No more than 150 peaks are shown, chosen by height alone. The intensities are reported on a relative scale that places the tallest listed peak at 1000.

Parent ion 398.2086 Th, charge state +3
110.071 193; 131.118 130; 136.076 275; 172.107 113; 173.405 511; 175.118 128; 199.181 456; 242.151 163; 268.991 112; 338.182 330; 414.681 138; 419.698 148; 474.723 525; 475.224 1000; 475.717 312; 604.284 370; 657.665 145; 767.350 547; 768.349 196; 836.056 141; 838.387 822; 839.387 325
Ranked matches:
- ILQAYQ(+0.98)HYR, confident, 98%
Modified residues: deamidation on Q6
Mass error: +0.3 ppm
Share of listed intensity explained: 56%
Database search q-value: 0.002
Protein match: D-inositol-3-phosphate glycosyltransferase (mshA1, A0A0D8FY57)
Position in protein: 209-217
Annotation: 838.387 (y6) | 767.350 (y5) | 199.181 (a2) | 604.284 (y4) | 338.182 (y2) | 839.387 (y6 isotope) | 136.076 (imm. Y) | 768.349 (y5 isotope) | 110.071 (imm. H) | 242.151 (internal LQ) | 419.698 (y6++) | 175.118 (y1)

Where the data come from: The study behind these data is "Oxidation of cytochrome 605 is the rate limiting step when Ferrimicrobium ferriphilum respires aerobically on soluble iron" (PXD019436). The sample was prepared from Ferrimicrobium acidiphilum DSM 19497. Experimental condition: strain: DSM 19497; material: cells. The protease used was trypsin. Fragmentation by HCD; spectra measured on Orbitrap Fusion.